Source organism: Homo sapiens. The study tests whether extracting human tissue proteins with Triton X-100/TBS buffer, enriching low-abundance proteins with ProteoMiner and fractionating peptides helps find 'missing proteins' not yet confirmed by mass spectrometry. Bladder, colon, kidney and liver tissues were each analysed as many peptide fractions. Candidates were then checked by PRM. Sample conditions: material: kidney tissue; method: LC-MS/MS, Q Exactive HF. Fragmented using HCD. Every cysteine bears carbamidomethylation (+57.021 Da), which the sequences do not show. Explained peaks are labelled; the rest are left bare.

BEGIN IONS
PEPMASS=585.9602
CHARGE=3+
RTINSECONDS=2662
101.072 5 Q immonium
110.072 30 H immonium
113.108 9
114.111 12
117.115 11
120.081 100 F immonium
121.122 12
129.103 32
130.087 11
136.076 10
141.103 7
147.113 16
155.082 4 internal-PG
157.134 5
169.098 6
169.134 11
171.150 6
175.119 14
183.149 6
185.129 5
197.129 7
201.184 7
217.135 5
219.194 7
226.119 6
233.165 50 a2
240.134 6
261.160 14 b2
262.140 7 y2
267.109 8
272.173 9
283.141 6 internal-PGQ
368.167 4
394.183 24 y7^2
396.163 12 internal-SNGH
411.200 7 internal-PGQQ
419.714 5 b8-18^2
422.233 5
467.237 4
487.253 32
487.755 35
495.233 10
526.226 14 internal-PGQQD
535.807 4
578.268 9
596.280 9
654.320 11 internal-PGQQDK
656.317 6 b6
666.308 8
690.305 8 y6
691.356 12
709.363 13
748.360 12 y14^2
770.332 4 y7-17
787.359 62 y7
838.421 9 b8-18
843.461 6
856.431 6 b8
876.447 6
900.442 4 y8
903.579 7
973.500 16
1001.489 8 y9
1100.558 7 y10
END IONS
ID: FLSNGHVTIPGQQDKD
Confidence in the match: fairly confident
Modified residues: none; Elemental formula: C76H118N22O26; Bond coverage: 7 of 15; Species: Homo sapiens